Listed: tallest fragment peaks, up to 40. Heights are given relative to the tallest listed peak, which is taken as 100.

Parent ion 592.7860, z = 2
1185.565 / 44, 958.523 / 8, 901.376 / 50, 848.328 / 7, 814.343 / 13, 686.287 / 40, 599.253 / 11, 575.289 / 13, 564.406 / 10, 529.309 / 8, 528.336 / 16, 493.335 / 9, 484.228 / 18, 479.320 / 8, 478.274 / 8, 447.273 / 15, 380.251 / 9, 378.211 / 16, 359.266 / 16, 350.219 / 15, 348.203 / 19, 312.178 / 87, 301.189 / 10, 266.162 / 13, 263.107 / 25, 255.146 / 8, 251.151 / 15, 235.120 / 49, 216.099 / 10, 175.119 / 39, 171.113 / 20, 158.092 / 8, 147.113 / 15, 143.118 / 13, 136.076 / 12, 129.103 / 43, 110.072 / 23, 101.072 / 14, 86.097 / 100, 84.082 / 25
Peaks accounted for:
175.12,y1
312.18,y2
484.23,y4
599.25,y5
686.29,y6
814.34,y7
901.38,y8
171.11,b2
158.09,y1-NH3
143.12,a2
216.10,internal-SQ
86.10,L/I immonium
101.07,Q immonium
110.07,H immonium
ID: LGLSQSDGDHR, 0.99
Molecular formula: C47H77N17O19
Calculated monoisotopic mass: 1183.5582 Da
Intensity explained: 51%
Backbone bonds with an ion: 8 of 10
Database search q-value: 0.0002
Protein match: Transcriptional regulatory protein DegU (degU12, A0ABY3Z5P9)
Residues: 198-208
Order taken from the database: L1-G2, G8-D9

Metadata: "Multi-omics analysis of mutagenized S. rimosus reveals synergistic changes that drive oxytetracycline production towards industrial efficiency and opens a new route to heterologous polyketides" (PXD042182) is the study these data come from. Taxon: Streptomyces rimosus subsp. rimosus. Conditions of this sample: material: cells. Protease for the digest: trypsin. Instrument used: Q Exactive HF. Note that fragments of known charge are reported as if singly charged.